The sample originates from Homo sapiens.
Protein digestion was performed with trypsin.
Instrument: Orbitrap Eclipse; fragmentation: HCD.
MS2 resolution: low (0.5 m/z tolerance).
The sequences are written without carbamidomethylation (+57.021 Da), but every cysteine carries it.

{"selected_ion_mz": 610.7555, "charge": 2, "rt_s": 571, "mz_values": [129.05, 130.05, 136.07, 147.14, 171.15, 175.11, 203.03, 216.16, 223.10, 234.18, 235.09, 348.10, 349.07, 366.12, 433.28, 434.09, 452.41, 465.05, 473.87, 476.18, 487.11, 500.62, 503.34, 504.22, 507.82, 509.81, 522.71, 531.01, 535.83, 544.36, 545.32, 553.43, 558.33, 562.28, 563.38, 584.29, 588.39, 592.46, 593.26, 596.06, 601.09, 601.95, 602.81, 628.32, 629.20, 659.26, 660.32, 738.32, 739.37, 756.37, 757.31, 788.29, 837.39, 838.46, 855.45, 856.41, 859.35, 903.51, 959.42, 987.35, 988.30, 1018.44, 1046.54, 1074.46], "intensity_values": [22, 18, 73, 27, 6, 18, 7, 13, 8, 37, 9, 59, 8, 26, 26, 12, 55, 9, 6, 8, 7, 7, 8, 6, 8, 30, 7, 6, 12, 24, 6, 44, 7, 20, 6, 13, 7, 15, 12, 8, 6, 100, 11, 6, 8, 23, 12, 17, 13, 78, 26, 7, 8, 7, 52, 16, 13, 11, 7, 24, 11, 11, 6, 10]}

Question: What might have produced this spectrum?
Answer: {"NHEMFEGNDK": 0.95}

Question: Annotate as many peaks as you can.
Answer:
* 129.05 = y1-18
* 147.14 = y1
* 234.18 = b2-18
* 433.28 = y4
* 544.36 = y5-18
* 562.28 = y5
* 563.38 = y5 M+1
* 601.95 = precursor-18^2
* 659.26 = b5
* 660.32 = b5 M+1
* 788.29 = b6
* 959.42 = b8
* 1074.46 = b9

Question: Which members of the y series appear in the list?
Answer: y1, y4 and y5.